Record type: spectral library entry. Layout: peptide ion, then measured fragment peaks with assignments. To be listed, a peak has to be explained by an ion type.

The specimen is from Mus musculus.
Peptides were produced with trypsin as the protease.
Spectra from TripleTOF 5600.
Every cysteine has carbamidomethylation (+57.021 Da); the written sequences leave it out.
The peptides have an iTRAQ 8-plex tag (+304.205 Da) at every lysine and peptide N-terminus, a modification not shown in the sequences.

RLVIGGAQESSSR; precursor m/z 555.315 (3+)
112.087;31 (imm(R-NH3))
175.116;63 (y1)
231.160;41 (b1 2+)
349.185;31 (y3)
436.214;88 (y4)
547.244;34 (y5-H2O)
557.365;78 (b2-NH3)
565.253;34 (y5)
645.468;45 (a3)
656.442;50 (b3-NH3)
673.454;38 (b3)
676.285;34 (y6-NH3)
693.316;53 (y6)
745.421;28 (b12 2+)
878.395;100 (y9)
900.589;36 (b6)
971.625;33 (b7)
991.489;34 (y10)
Est. probability: 0.99

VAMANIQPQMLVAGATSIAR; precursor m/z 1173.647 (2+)
376.288;22 (a1)
404.277;61 (b1)
446.268;20 (y4)
447.316;8 (a2)
470.245;7 (PQML internal)
475.312;81 (b2)
547.324;11 (y5)
578.360;16 (a3)
606.347;28 (b3)
675.382;26 (y7)
677.391;48 (b4)
746.419;45 (y8)
791.442;30 (b5)
845.497;20 (y9)
876.525;14 (a6)
904.530;46 (b6)
958.568;15 (y10)
1004.595;9 (a7)
1032.586;67 (b7)
1089.604;17 (y11)
1165.134;17 (precursor-NH3 2+)
1314.726;100 (y13)
1424.750;10 (y14-H2O)
1442.794;34 (y14)
Est. probability: 0.99

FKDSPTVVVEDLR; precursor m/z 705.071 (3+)
175.117;30 (y1)
271.182;9 (y2-NH3)
288.202;100 (y2)
305.210;20 (intact tag)
403.222;11 (y3)
424.286;10 (a1)
452.273;21 (b1)
642.872;14 (b6 2+)
683.410;8 (b7-H2O 2+)
692.405;10 (b7 2+)
730.415;12 (y6)
829.490;9 (y7)
930.523;11 (y8)
1027.580;12 (y9)
1114.599;23 (y10)
1266.723;13 (b6-H2O)
1482.860;13 (b8)
1826.035;12 (b11)
Est. probability: 0.99

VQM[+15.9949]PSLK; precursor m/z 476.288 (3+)
101.071;7 (imm(Q))
305.212;28 (intact tag)
376.284;17 (a1)
404.278;100 (b1)
451.314;35 (y1)
504.342;9 (a2)
532.339;55 (b2)
564.404;15 (y2)
651.436;7 (y3)
679.362;9 (b3)
748.491;29 (y4)
Est. probability: 0.99